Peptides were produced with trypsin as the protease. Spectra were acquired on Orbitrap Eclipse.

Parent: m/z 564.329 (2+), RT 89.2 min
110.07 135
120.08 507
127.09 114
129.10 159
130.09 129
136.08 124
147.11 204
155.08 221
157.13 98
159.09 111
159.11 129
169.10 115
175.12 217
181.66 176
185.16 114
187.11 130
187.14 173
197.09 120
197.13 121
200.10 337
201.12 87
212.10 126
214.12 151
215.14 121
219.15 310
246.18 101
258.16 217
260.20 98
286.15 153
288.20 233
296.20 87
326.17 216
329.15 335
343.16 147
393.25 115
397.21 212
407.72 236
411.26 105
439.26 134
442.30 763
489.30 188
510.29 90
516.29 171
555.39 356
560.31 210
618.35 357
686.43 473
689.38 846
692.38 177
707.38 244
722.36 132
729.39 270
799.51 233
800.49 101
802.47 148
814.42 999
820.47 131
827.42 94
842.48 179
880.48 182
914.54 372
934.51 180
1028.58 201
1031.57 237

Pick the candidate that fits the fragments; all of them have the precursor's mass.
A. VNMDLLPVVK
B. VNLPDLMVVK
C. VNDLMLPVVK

VNDLMLPVVK, choice C. b and y ions that find a matching peak: 7 for A, 5 for B and 10 for C.

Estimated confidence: 99%
Identified fragments: [(129.10, "y1-H2O"), (130.09, "y1-NH3"), (147.11, "y1"), (197.09, "b2-NH3"), (214.12, "b2"), (246.18, "y2"), (296.20, "int PVV"), (329.15, "b3"), (343.16, "int NDL"), (442.30, "y4"), (555.39, "y5"), (686.43, "y6"), (799.51, "y7"), (914.54, "y8"), (1028.58, "y9")]